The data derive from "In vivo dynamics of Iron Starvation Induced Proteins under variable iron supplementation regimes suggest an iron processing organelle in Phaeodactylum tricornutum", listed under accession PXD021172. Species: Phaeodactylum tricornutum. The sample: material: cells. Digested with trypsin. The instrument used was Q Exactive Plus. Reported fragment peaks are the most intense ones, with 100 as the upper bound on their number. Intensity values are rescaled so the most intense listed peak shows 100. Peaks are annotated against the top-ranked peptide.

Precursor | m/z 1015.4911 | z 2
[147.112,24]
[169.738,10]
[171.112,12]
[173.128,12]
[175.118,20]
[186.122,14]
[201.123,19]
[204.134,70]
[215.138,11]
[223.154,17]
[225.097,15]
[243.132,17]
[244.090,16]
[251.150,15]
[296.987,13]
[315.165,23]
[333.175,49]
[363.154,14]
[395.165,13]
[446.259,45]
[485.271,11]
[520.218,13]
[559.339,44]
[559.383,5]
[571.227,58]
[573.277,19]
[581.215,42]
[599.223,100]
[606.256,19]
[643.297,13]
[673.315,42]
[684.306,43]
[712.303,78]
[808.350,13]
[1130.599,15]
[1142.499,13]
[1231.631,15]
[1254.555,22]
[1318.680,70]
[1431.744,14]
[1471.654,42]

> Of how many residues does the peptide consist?
21 residues long.

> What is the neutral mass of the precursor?
Subtract 1.00728 from the m/z and multiply the result by 2: 2028.968 Da.

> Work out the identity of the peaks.
147.112 = y1 +K, 204.134 = y2 +G, 333.175 = y3 +E, 446.259 = y4 +L, 559.339 = y5 +L, 1130.599 = y12, 1231.631 = y13 +T, 1318.680 = y14 +S, 1431.744 = y15 +I, 244.090 = b3 +AGD, 599.223 = b6 +MSH, 712.303 = b7 +I, 1142.499 = b13, 1471.654 = b16 +SLE, 186.122 = y2-18, 315.165 = y3-18, 581.215 = b6-18, 606.256 = b14-18^2, 571.227 = a6, 684.306 = a7, 173.128 = internal-IS-28, 201.123 = internal-IS, 215.138 = internal-LE-28, 223.154 = internal-HI-28, 225.097 = internal-SH, 243.132 = internal-LE, 251.150 = internal-HI

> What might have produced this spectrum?
AGDMSHISTGGGASLELLEGK, probability 90%